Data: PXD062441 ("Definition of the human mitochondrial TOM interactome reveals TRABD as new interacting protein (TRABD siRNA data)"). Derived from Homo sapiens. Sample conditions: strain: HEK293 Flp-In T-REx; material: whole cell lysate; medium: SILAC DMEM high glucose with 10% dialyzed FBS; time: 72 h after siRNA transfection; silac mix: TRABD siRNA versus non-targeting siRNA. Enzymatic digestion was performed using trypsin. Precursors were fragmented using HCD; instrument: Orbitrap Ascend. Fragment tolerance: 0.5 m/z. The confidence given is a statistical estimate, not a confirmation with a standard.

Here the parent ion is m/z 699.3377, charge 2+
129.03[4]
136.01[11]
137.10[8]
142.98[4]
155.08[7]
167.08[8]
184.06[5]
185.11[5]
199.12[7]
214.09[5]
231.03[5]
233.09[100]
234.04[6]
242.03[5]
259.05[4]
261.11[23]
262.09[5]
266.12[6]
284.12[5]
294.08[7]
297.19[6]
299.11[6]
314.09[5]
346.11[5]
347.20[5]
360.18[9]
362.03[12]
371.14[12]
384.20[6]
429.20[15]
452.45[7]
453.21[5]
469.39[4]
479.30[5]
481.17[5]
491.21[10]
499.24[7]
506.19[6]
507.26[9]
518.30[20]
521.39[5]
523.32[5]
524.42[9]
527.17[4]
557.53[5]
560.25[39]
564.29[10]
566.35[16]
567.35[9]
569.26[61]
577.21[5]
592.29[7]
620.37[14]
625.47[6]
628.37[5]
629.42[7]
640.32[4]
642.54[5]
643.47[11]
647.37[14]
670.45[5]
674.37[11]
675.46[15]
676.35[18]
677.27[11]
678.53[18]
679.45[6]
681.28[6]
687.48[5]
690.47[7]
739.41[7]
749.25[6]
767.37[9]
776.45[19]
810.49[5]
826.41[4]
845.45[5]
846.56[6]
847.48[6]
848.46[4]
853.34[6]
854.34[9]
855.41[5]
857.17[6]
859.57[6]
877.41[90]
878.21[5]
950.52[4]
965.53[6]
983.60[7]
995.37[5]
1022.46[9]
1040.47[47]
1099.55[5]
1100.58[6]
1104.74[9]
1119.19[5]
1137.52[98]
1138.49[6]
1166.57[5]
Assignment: FIPYTEEFSEK[+8.0142] - confident, 99%
Chemical formula: C60[13C]6H92N10[15N]2O21
Calculated monoisotopic mass: 1396.6642 Da
Precursor error: -2.4 ppm
Share of listed intensity explained: 50%
Backbone bonds with an ion: 9 of 10
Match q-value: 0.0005
From protein: SEC23-interacting protein (SEC23IP, Q9Y6Y8)
Residues: 355-365
Species: Homo sapiens
Precursor neutral mass: 1396.661 Da
Order not fixed by the main ion series: F1-I2
Assignments: 136.01 is Imm-Y; 155.08 is y1; 233.09 is a2; 261.11 is b2; 266.12 is y2-H2O; 284.12 is y2; 371.14 is y3; 518.30 is y4; 560.25 is y9-H2O²⁺; 569.26 is y9²⁺; 647.37 is y5; 776.45 is y6; 877.41 is y7; 1022.46 is y8-H2O; 1040.47 is y8; 1137.52 is y9; 1138.49 is y9 iso1